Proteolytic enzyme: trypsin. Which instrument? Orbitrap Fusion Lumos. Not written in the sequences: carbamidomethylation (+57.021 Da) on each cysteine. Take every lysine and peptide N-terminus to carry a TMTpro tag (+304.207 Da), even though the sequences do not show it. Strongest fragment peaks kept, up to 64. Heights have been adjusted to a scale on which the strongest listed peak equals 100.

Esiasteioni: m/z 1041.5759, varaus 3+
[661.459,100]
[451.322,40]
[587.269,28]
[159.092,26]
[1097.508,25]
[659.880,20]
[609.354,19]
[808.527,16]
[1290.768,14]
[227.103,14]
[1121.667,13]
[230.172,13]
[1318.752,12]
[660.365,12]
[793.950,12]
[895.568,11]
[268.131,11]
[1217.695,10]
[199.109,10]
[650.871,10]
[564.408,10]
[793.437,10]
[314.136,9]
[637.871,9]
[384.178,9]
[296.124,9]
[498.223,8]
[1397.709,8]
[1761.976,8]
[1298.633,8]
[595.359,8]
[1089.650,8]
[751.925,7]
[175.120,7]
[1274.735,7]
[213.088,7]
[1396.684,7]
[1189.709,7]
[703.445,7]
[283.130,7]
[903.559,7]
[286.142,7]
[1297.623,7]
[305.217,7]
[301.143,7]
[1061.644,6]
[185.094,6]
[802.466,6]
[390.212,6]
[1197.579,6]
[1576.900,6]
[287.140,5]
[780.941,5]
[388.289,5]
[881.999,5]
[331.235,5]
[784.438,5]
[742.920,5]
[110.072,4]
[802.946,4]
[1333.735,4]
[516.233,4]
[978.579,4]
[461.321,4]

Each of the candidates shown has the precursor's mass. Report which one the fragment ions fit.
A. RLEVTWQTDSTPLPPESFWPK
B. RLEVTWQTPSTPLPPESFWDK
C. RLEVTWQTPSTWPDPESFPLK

Answer: C
Looking at matched b and y ions, we get 9 for A, 10 for B and 17 for C.

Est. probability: 0.90
Identified fragments: 159.092 is imm. W | 185.094 is internal PS | 199.109 is internal TP | 213.088 is internal PD | 227.103 is internal PE | 268.131 is internal TPS-H2O | 286.142 is internal TPS | 296.124 is internal PES-H2O | 305.217 is intact tag | 314.136 is internal PES | 331.235 is y3^2+ | 451.322 is y1 | 461.321 is b1 | 564.408 is y2 | 609.354 is b7^2+ | 650.871 is b8-H2O^2+ | 659.880 is b8^2+ | 661.459 is y3 | 703.445 is b3 | 742.920 is b10-H2O^2+ | 751.925 is b10^2+ | 793.437 is b11-H2O^2+ | 808.527 is y4 | 895.568 is y5 | 903.559 is b5 | 1061.644 is a6 | 1089.650 is b6 | 1121.667 is y7 | 1189.709 is a7 | 1217.695 is b7 | 1318.752 is b8 | 1333.735 is y9